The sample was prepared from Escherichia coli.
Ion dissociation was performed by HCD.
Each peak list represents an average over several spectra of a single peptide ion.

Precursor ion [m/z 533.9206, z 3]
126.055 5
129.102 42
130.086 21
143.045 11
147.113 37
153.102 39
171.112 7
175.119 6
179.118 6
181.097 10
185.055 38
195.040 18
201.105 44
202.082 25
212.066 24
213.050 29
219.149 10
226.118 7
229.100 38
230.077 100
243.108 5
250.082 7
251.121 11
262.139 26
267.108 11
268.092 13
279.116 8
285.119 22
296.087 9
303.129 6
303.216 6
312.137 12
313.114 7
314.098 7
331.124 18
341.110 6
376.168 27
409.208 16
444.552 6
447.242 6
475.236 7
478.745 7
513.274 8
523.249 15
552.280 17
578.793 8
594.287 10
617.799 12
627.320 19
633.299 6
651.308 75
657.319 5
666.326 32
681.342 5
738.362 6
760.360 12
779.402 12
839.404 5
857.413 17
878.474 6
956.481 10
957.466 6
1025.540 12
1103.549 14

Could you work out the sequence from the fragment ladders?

The precursor m/z of 533.9206 at charge 3+ translates to a neutral mass of 1598.740 Da.

Reading from the C-terminal end, the y series starts at water plus a proton (19.018):
y1 147.113: +128.095 = K
y2 262.139: +115.026 = D
y3 409.208: +147.069 = F
y4 523.249: +114.041 = N
y5 594.287: +71.038 = A
y6 651.308: +57.021 = G
y7 779.402: +128.094 = K
y8 878.474: +99.072 = V
y9 1025.540: +147.066 = F
Delta (MH+ - last y): 574.21 = unidentified residues

Stepping through the b ions from the N-terminus, beginning from a proton (1.007):
b2 230.077: +229.070 = perhaps D + N (order unknown)
b3 331.124: +101.047 = T

b 331.124 plus y 1025.540 differs from the neutral mass plus two protons by 244.09 = perhaps M(+15.99) + P (order unknown)

Combined: (229.070 Da)T(244.09 Da)FVKGANFDK. These steps give only the mass of each gap.

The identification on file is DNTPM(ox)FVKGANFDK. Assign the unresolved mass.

229.070 Da is DN, whose residues add up to 229.070.
244.09 Da is PM(ox), whose residues add up to 244.088.
Whole peptide: calculated 1598.740 Da, measured 1598.740.

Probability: 99%
Assigned peaks:
y1-H2O: 129.102
y1-NH3: 130.086
y1: 147.113
a2: 202.082
b2-H2O: 212.066
b2-NH3: 213.050
b2: 230.077
GAN internal: 243.108
y2: 262.139
a3: 303.129
b3-H2O: 313.114
b3-NH3: 314.098
b3: 331.124
y3: 409.208
y9++: 513.274
y4: 523.249
y5: 594.287
y6-H2O: 633.299
y6: 651.308
y7: 779.402
y8: 878.474
y9: 1025.540